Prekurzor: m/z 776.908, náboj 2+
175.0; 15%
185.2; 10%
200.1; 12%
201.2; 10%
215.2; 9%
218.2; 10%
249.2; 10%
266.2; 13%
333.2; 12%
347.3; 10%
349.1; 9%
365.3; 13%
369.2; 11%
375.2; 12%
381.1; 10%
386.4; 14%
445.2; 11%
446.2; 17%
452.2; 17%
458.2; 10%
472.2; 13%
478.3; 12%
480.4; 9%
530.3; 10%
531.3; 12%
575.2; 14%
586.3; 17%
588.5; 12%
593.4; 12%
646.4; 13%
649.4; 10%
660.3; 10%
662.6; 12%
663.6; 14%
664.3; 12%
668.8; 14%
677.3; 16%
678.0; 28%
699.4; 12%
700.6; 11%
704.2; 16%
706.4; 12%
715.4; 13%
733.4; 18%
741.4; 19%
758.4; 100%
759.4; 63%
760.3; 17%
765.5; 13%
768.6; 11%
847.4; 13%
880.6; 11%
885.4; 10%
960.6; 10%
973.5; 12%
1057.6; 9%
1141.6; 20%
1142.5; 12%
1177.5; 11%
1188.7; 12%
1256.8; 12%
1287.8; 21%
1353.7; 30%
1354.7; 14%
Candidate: HQVDIIAIGN[Deamidated]GTASR
Confidence: favoured, 75%
Fragment ions:
175.0; 15% none
185.2; 10% none
200.1; 12% none
201.2; 10% none
215.2; 9% none
218.2; 10% none
249.2; 10% b2-17
266.2; 13% b2
333.2; 12% y3
347.3; 10% b3-18
349.1; 9% none
365.3; 13% b3
369.2; 11% none
375.2; 12% none
381.1; 10% none
386.4; 14% none
445.2; 11% none
446.2; 17% none
452.2; 17% a4
458.2; 10% none
472.2; 13% none
478.3; 12% none
480.4; 9% b4
530.3; 10% none
531.3; 12% none
575.2; 14% none
586.3; 17% none
588.5; 12% none
593.4; 12% b5
646.4; 13% b13^2+ or y7-17
649.4; 10% none
660.3; 10% none
662.6; 12% none
663.6; 14% none
664.3; 12% none
668.8; 14% none
677.3; 16% none
678.0; 28% none
699.4; 12% none
700.6; 11% none
704.2; 16% none
706.4; 12% b6
715.4; 13% none
733.4; 18% none
741.4; 19% none
758.4; 100% y8-18
759.4; 63% y8-18 isotope
760.3; 17% none
765.5; 13% none
768.6; 11% none
847.4; 13% y9
880.6; 11% none
885.4; 10% none
960.6; 10% y10
973.5; 12% none
1057.6; 9% none
1141.6; 20% none
1142.5; 12% none
1177.5; 11% none
1188.7; 12% y12
1256.8; 12% none
1287.8; 21% y13
1353.7; 30% none
1354.7; 14% none

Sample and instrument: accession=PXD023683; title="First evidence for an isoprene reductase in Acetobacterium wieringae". Experimental condition: organism: enrichment culture (Acetobacterium wieringae and Comamonas sp.); material: cells; medium: H2/bicarbonate minimal medium; treatment: isoprene; time: 10 days. Peptides were generated by digestion with trypsin. Setup: Orbitrap Fusion Lumos, HCD. Fragments were measured at unit resolution, so match them within 0.5 m/z.